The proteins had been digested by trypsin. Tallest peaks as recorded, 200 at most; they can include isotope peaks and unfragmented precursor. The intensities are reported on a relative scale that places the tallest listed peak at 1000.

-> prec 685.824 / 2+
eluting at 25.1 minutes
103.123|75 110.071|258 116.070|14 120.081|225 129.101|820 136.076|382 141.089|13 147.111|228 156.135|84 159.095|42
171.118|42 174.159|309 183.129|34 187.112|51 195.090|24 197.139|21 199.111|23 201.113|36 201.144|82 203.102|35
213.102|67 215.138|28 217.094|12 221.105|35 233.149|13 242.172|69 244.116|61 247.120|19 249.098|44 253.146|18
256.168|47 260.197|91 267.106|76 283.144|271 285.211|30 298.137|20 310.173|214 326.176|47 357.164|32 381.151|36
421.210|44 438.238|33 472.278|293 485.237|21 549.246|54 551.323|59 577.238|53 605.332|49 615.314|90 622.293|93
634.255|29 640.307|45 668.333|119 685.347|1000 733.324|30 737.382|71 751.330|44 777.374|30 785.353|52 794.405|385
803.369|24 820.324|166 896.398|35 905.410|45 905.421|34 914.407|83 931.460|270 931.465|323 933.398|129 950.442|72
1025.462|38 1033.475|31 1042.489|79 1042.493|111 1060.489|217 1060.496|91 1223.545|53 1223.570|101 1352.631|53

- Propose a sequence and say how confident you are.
  FYEHGGELQYK
Confidence in the match: high

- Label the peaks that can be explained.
  y1 = 147.111; y2 = 310.173; y3 = 438.238; y4 = 551.323; y6 = 737.382; y7 = 794.405; y8 = 931.465; y9 = 1060.496; y10 = 1223.570; b4 = 577.238; b5 = 634.255; b7 = 820.324; b8 = 933.398; y1-H2O = 129.101; y3-NH3 = 421.210; y7-NH3 = 777.374; y9-H2O = 1042.493; a2 = 283.144; a4 = 549.246; a8 = 905.410; EH-H2O internal = 249.098; EH internal = 267.106; EHGG internal = 381.151; H immonium = 110.071; F immonium = 120.081; Y immonium = 136.076

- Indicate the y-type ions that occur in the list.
  y1, y2, y3, y4, y6, y7, y8, y9 and y10.

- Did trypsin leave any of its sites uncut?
  The peptide contains none.